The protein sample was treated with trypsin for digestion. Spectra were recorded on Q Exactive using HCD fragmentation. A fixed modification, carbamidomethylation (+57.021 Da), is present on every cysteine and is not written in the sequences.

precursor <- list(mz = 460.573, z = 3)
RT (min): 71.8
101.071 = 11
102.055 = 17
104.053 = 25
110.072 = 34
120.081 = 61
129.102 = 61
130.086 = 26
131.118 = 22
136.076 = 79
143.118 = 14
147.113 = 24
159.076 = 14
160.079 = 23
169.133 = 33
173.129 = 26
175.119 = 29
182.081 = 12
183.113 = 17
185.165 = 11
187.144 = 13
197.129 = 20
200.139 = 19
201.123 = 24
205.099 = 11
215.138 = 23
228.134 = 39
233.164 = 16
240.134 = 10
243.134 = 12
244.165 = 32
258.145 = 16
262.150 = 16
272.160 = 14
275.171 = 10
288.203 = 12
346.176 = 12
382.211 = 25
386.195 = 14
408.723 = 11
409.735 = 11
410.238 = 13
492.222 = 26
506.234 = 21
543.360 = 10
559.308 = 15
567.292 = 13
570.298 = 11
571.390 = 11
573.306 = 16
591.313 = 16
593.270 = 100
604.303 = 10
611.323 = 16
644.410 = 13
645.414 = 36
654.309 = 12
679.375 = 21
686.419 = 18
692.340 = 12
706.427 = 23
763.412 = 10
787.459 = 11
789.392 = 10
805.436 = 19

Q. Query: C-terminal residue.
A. The residue is lysine (K).

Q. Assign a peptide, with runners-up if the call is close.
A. LNISYPVTGCQK
Estimated confidence: very high

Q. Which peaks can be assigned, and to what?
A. 101.071 [imm Q], 129.102 [y1-H2O], 130.086 [y1-NH3], 136.076 [imm Y], 147.113 [y1], 200.139 [a2], 228.134 [b2], 258.145 [y2-NH3], 275.171 [y2], 386.195 [y7-H2O++], 410.238 [b4-H2O], 492.222 [y4], 573.306 [b5-H2O], 591.313 [b5], 593.270 [y5], 692.340 [y6], 789.392 [y7]